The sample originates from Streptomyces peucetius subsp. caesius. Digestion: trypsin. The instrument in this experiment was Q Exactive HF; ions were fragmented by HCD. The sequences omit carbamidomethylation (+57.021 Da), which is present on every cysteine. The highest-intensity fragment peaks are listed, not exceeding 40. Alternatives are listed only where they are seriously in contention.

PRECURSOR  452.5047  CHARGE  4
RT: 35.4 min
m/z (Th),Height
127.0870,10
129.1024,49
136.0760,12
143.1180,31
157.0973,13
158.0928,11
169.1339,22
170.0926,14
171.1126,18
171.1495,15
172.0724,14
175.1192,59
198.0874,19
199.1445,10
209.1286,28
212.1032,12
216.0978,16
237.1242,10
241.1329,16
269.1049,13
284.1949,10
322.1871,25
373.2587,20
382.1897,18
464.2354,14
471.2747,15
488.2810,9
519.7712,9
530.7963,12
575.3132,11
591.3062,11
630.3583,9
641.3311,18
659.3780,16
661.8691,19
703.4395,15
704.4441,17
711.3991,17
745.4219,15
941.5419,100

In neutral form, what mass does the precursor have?
Mass (neutral) 1805.990 Da, computed as (m/z − 1.00728) × 4.

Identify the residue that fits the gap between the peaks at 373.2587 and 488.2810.
A gap of 115.0223 fits aspartate (D), residue mass 115.0269.

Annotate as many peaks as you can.
175.1192 is y1 +R; 373.2587 is y3 +VV; 488.2810 is y4 +D; 745.4219 is y6 +KE; 941.5419 is y8 +PV; 471.2747 is y8²⁺; 661.8691 is y11²⁺ +LMH; 711.3991 is y12²⁺ +V; 157.0973 is b2 +VG; 158.0928 is y1-NH3; 530.7963 is y9-H2O²⁺; 129.1024 is a2; 143.1180 is int(AV-CO); 171.1126 is int(AV); 171.1495 is int(VV-CO); 198.0874 is int(GGT-H2O); 199.1445 is int(VV); 216.0978 is int(GGT); 269.1049 is int(MH); 284.1949 is int(AVL); 382.1897 is int(LMH)

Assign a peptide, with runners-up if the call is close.
VGGTAVLMHPVKEDVVR
Assignment confidence: almost certain, 99%

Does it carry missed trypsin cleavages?
Number missed: 1, directly after K12.